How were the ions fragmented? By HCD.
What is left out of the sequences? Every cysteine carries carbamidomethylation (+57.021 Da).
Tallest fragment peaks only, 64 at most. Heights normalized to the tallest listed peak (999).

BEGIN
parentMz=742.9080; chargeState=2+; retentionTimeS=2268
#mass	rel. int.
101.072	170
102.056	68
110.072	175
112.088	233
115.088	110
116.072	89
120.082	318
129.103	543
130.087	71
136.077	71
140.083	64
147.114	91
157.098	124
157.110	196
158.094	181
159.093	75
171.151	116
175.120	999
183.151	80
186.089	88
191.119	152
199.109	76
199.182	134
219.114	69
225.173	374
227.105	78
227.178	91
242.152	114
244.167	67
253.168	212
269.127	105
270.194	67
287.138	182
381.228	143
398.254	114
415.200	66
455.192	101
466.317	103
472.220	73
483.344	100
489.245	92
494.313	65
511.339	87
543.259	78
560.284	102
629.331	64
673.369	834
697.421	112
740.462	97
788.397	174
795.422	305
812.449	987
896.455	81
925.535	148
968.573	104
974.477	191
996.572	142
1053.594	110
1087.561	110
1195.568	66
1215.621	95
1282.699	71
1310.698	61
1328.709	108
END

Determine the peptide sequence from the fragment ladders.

The precursor appears at m/z 742.9080 with charge 2+; its neutral mass is 1483.801 Da.

The y-ion series, read from the C-terminus, with a start of 19.018 (water plus a proton):
y1 175.120: +156.102 = R
y 489.245: +314.125 = a gap that could be Q + W
y 560.284: +71.039 = A
y 673.369: +113.085 = L/I
y 788.397: +115.028 = D
y 974.477: +186.080 = W
y 1087.561: +113.084 = L/I
y 1215.621: +128.060 = Q
y 1328.709: +113.088 = L/I
Gap between the last y ion and the whole peptide (MH+): 156.10 = R

The b ions, taken from the N-terminus, build up from a proton (1.007):
b2 270.194: +269.187 = a gap that could be L/I + R
b3 398.254: +128.060 = Q
b4 511.339: +113.085 = L/I
b5 697.421: +186.082 = W
b6 812.449: +115.028 = D
b7 925.535: +113.086 = L/I
b8 996.572: +71.037 = A
b9 1053.594: +57.022 = G
b11 1310.698: +257.104 = a gap that could be A + W, or E + Q
Step from the last b ion to MH+ less water: 156.10 = R

The steps fix RLQLWDLAG[257.104 Da]R, where a mass stands for residues that they leave open. I and L are not distinguished.

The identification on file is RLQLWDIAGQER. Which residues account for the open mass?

Gap 257.104 -> QE (257.101)
Total: 1483.790 Da calculated, 1483.801 Da from the precursor.

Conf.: 0.99
Peak identities:
ion	m/z
y1	175.120
b6	812.449
y6	673.369
b6-NH3	795.422
imm(R-NH3)	112.088
b2-NH3	253.168
y1-H2O	157.110
y8	974.477
y2-NH3	287.138
y1-NH3	158.094
y7	788.397
imm(Q)	101.072
b7	925.535
b3-NH3	381.228
b8	996.572
b3	398.254
internal LQ	242.152
b5	697.421
b9	1053.594
y9	1087.561
y11	1328.709
a8	968.573
y5	560.284
a4	483.344
y10	1215.621
y4	489.245
internal GQ	186.089
b4	511.339
y5-NH3	543.259
imm(W)	159.093
y4-NH3	472.220
a11	1282.699
imm(E)	102.056
b2	270.194
y3-NH3	415.200
b4-NH3	494.313
b11	1310.698